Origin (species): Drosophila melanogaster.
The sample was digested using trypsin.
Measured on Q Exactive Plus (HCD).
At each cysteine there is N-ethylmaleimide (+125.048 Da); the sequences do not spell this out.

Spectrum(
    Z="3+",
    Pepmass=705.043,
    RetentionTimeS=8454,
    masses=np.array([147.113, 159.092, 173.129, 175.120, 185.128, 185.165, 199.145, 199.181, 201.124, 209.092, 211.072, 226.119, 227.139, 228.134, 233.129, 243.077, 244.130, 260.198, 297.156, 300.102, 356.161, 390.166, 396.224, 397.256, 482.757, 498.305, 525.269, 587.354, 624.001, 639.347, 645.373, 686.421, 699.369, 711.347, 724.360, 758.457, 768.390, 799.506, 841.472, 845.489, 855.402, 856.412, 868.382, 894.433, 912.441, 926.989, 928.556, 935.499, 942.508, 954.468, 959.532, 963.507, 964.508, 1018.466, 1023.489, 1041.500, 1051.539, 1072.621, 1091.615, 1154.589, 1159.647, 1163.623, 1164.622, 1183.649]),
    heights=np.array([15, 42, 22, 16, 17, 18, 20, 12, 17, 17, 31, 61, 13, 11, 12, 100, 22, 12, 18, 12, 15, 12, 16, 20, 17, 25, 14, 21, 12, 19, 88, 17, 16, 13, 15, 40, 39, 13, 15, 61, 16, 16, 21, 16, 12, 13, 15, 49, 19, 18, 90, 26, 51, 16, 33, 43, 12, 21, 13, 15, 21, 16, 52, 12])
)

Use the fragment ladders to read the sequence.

Converting the precursor at m/z 705.043 (3+) to neutral mass gives 2112.107 Da.

y ions read from the C-terminal end; the starting point is water plus a proton (19.018):
y1 147.113: +128.095 = K
y2 260.198: +113.085 = L/I
y3 397.256: +137.058 = H
y4 498.305: +101.049 = T
y5 645.373: +147.068 = F
y6 758.457: +113.084 = L/I
y7 845.489: +87.032 = S
y8 959.532: +114.043 = N
y9 1072.621: +113.089 = L/I
y10 1159.647: +87.026 = S
Last y ion to MH+: 953.47 = a gap, left open

We read the b series from the N-terminus, starting from a proton (1.007):
b2 244.130: +243.123 = maybe D + K, or R + S; order not shown
b? 639.347: +395.217 = a gap, left open
b? 768.390: +129.043 = E
b? 954.468: +186.078 = W
b? 1041.500: +87.032 = S
b? 1154.589: +113.089 = L/I

From these steps alone: (243.123 Da)(395.217 Da)EWSLNSLFTHLK. Read L as L or I.

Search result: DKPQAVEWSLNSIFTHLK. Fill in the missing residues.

243.123: DK, 243.122 by calculation
395.217: PQAV, 395.217 by calculation
Whole peptide: calculated 2112.100 Da, measured 2112.107.

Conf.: 0.99
Assignments:
147.113 y1
159.092 imm. W
173.129 SL-CO internal
201.124 SL internal
226.119 b2-H2O
228.134 LN internal
244.130 b2
260.198 y2
297.156 PQA internal
396.224 PQAV internal
397.256 y3
498.305 y4
525.269 PQAVE internal
624.001 y16+++
639.347 b6
645.373 y5
699.369 prec-NH3+++
711.347 PQAVEW internal
758.457 y6
768.390 b7
845.489 y7
926.989 y16-NH3++
935.499 y16++
942.508 y8-NH3
954.468 b8
959.532 y8
1023.489 b9-H2O
1041.500 b9
1072.621 y9
1154.589 b10
1159.647 y10